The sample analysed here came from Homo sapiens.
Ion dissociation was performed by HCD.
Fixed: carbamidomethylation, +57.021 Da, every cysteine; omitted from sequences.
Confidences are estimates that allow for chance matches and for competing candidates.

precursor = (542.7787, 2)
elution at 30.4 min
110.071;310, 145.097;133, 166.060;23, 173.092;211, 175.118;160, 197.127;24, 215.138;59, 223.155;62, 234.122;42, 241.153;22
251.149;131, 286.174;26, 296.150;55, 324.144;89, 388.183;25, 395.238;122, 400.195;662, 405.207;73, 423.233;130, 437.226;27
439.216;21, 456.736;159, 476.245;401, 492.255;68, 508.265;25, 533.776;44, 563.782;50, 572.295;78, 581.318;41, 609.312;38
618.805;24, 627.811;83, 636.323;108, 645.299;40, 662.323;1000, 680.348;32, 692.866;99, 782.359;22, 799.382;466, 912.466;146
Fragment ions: 175.118 (y1 +R), 405.207 (y3 +TE), 476.245 (y4 +A), 662.323 (y5 +W), 799.382 (y6 +H), 400.195 (y6++), 912.466 (y7 +L), 456.736 (y7++), 492.255 (y8++ +A), 173.092 (b2 +TA), 286.174 (b3 +L), 423.233 (b4 +H), 609.312 (b5 +W), 680.348 (b6 +A), 388.183 (y3-NH3), 645.299 (y5-NH3), 782.359 (y6-NH3), 145.097 (a2), 395.238 (a4), 581.318 (a5), 533.776 (p-H2O++), 223.155 (internal LH-CO), 251.149 (internal LH), 296.150 (internal HW-CO), 324.144 (internal HW), 437.226 (internal LHW), 508.265 (internal ALHW), 110.071 (imm H)
Leading candidate: TALHWATER
Match confidence: high
Calculated monoisotopic mass: 1083.5461 Da | Precursor mass error: -3.0 ppm | Protein: GA-binding protein subunit beta-2 (GABPB2, Q8TAK5) | Observed mass: 1083.543 Da